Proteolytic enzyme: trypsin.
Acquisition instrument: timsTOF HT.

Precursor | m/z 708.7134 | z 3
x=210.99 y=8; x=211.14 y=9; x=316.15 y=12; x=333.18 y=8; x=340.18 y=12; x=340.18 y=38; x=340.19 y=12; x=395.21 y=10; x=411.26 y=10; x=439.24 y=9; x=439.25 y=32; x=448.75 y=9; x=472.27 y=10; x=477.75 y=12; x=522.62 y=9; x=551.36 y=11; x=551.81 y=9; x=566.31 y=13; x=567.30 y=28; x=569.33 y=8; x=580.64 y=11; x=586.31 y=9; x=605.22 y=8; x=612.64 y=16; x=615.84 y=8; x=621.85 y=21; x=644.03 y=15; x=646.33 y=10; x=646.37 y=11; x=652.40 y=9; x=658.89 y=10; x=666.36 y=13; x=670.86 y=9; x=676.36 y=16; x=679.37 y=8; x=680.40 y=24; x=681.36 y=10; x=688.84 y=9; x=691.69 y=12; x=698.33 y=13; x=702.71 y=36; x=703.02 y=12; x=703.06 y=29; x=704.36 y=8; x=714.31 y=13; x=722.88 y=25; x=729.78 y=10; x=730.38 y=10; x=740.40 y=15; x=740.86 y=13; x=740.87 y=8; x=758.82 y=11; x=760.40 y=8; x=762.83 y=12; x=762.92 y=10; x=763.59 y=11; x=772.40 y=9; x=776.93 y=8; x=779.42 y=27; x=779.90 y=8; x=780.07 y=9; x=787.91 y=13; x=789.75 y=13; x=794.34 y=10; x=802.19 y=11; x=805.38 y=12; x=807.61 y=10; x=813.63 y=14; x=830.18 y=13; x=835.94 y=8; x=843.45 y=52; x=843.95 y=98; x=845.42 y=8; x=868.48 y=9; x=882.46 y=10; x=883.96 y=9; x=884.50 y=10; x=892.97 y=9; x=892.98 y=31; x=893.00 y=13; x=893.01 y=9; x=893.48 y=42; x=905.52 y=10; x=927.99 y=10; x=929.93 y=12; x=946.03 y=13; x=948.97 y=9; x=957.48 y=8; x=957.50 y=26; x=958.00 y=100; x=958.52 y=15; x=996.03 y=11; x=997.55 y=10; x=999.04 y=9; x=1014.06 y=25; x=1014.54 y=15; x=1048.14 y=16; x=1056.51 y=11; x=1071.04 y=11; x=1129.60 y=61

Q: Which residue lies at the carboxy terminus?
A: K = lysine.

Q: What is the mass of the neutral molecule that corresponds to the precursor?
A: It is 2123.118 Da, since (m/z − 1.00728) × 3 gives that value.

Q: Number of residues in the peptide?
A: 19 residues in total.

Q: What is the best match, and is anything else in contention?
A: PLEVGAISDIPHTQDIYKK, 99%

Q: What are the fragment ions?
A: 843.95 is b(16)^2+; 1129.60 is y(9); 843.45 is y(15)^2+; 893.48 is y(16)^2+ M+1; 340.18 is b(3); 702.71 is precursor-H2O^3+; 439.25 is b(4); 892.98 is y(16)^2+; 567.30 is b(6); 779.42 is y(13)^2+; 957.50 is y(17)^2+; 722.88 is y(12)^2+; 1014.06 is y(18)^2+; 680.40 is b(7); 621.85 is y(10)^2+; 1014.54 is y(8)-H2O; 316.15 is internal ISD; 551.36 is y(4); 411.26 is a(4); 882.46 is b(9); 670.86 is y(11)-NH3^2+; 439.24 is y(7)-H2O^2+; 211.14 is b(2); 883.96 is y(16)-H2O^2+; 652.40 is a(7); 679.37 is y(11)^2+

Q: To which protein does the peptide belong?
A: Phosphoglucomutase/phosphomannomutase (NEF87_004030, A0ABY6HW59), residues 144 to 162.